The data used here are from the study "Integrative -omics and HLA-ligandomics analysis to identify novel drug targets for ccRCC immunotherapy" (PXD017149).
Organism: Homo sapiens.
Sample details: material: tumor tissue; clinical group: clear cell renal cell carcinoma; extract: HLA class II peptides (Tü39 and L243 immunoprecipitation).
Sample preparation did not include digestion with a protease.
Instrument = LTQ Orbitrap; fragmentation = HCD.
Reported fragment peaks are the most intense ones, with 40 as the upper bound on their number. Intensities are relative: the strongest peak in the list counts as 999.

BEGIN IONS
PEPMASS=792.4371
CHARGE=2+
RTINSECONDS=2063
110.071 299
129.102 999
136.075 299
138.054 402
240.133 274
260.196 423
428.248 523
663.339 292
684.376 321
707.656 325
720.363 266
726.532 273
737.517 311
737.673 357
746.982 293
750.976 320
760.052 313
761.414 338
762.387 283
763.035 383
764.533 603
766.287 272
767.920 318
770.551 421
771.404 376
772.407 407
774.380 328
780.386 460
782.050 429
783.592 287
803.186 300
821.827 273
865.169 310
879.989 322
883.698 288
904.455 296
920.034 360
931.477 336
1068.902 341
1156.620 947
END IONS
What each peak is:
- 260.196: y2 +IK
- 931.477: y9
- 1156.620: y11 +PK
- 428.248: b4
- 129.102: y1-H2O
- 684.376: y13-H2O^2
Sequences that fit:
* TPKTPKGPSSVEDIK | 0.60